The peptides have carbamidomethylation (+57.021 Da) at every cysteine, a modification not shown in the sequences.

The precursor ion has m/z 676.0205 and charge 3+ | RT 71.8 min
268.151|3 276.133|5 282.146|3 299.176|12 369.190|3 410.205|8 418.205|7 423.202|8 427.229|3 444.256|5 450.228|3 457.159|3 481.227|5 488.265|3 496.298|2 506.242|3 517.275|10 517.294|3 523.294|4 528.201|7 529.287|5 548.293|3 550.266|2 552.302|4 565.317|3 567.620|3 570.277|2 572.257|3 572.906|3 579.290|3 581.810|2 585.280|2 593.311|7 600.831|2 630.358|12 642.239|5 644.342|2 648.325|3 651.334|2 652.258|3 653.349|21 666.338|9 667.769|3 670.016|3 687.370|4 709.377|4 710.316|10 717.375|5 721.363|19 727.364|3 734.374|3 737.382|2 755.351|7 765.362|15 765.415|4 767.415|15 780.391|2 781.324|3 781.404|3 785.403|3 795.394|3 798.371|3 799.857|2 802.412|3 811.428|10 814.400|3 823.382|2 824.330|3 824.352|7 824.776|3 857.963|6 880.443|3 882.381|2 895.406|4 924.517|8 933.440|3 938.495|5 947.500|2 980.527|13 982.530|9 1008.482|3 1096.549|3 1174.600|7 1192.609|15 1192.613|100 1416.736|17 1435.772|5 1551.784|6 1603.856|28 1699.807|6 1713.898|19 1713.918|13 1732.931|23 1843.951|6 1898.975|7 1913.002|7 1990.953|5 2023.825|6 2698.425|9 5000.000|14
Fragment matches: 418.21 [y4], 517.28 [y5 +V], 630.36 [y6 +I], 767.42 [y7 +H], 980.53 [y10 +GGV], 1192.61 [y12 +PD], 653.35 [y13²⁺ +I], 717.38 [y14²⁺ +Q], 1603.86 [y16 +GL], 423.20 [b3 +FFQ], 593.31 [b5 +GL], 721.36 [b6 +Q], 1174.60 [y12-H2O], 644.34 [y13-H2O²⁺], 1416.74 [y14-NH3], 1713.90 [y17-H2O], 565.32 [a5], 670.02 [precursor-H2O³⁺], 427.23 [internal QGLQ]
Assignment: FFQGLQIPDGGVHIVGGER - 0.99
Modifications: none
Molecular formula: C92H140N26O26
Explained intensity: 30%
Backbone bonds with an ion: 9 of 18
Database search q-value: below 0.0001

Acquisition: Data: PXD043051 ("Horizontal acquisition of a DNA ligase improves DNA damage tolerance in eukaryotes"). Sample species: Adineta vaga. Bdelloid rotifer Adineta vaga was exposed to X-ray radiation and its soluble proteome was compared with non-irradiated animals at several times after irradiation. The aim was to find proteins induced by ionizing radiation, such as a horizontally acquired DNA ligase. Proteolysis was carried out with trypsin. The measurements were made on timsTOF Pro.